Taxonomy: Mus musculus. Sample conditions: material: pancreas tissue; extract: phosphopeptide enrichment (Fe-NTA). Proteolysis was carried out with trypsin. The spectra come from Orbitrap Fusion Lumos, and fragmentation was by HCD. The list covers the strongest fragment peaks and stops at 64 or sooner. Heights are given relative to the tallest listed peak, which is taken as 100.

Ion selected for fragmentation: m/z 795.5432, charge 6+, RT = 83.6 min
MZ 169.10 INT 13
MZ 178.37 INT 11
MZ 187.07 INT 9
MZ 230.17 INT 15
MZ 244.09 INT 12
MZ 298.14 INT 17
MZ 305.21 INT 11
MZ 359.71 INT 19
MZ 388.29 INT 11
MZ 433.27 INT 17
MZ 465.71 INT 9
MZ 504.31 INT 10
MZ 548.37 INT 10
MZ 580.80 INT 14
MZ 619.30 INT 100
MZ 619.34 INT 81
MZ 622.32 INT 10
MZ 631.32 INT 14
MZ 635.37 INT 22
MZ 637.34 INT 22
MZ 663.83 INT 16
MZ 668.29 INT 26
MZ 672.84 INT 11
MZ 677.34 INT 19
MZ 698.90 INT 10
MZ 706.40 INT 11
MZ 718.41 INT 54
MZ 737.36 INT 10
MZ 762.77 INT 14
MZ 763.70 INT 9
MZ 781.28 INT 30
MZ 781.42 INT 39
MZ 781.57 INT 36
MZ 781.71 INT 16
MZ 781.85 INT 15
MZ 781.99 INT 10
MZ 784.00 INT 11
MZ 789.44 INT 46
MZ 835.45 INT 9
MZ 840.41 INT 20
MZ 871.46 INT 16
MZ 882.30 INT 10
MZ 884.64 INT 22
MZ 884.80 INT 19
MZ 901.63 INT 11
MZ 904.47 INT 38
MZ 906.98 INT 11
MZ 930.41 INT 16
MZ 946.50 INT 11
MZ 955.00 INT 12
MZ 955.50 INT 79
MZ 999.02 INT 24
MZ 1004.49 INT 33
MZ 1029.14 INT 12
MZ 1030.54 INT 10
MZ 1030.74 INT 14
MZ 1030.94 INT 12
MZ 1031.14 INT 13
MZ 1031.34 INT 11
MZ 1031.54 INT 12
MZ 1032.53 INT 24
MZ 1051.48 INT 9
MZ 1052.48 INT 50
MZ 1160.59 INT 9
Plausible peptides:
1) (+304.21)-QADVADQQTTELPAENGETENQSPASEEEK(+304.21)EAK(+304.21)S(+79.97)D (90%)
Chemical formula: C175[13C]21H315N46[15N]6O82P; Precursor mass error: -3.9 ppm; Cleavages seen: 9 of 34; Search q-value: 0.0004; From protein: Non-histone chromosomal protein HMG-14 (Hmgn1, P18608); Residues: 62-96; Residues the ladder does not order: T9-S23, P24-D35
Labelled peaks:
298.14  int(PAE)
305.21  whole tag
433.27  b1
504.31  b2
619.34  b3
635.37  y3-H3PO4
698.90  y7-H3PO4^2
706.40  y4-H3PO4
718.41  b4
789.44  b5
835.45  y5-H3PO4
871.46  y10-H3PO4^2
904.47  b6
906.98  y11-H3PO4^2
955.50  y12-H3PO4^2
999.02  y13-H3PO4^2
1004.49  y12^2
1032.53  b7
1160.59  b8